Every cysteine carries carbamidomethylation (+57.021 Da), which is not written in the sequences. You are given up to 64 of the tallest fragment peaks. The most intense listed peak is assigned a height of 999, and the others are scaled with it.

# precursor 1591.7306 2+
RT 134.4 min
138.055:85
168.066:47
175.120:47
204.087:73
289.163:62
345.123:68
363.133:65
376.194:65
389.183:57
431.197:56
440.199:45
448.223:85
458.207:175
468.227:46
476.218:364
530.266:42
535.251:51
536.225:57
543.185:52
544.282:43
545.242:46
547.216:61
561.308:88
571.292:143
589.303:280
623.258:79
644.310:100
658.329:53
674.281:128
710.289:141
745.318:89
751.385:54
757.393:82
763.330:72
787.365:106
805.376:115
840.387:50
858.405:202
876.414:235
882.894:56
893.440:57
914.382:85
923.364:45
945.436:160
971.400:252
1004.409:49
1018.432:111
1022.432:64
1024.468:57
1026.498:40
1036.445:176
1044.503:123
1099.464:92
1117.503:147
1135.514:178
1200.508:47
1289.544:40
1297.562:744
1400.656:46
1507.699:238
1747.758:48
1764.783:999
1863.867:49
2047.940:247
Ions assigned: {"175.120": "y1", "289.163": "y3", "376.194": "y4", "536.225": "y5", "623.258": "y6", "710.289": "y7", "914.382": "y9", "971.400": "y10", "1099.464": "y11", "1200.508": "y12", "1297.562": "y13", "1507.699": "y15", "1764.783": "y17", "882.894": "y17^2", "1863.867": "y18", "2047.940": "y20", "1024.468": "y20^2", "363.133": "b4", "476.218": "b5", "589.303": "b6", "805.376": "b8", "876.414": "b9", "1036.445": "b10", "1135.514": "b11", "1747.758": "y17-NH3", "345.123": "b4-H2O", "458.207": "b5-H2O", "571.292": "b6-H2O", "658.329": "b7-H2O", "787.365": "b8-H2O", "858.405": "b9-H2O", "1018.432": "b10-H2O", "1117.503": "b11-H2O", "1400.656": "b14-H2O", "448.223": "a5", "561.308": "a6", "389.183": "internal-GSML", "468.227": "internal-PCPL"}
ID: SGSMLISEACVPSVPCPLPTQGGFSSCSGGR
Match probability: 99%
Mods: only the fixed ones
Precursor mass error: +5.2 ppm
Protein's organism: Homo sapiens
Neutral mass: 3181.447 Da
Stretches of unproven order: S1-M4, S7-E8, P12-S13, P15-C16, P17-L18, G23-F24

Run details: Species: Homo sapiens. The sample: material: stimulated saliva; extract: LysC and trypsin digest; method: nano-LC C18 reversed phase, Q Exactive HF, top12 DDA HCD. Proteins were digested with trypsin. Fragmentation was carried out by HCD.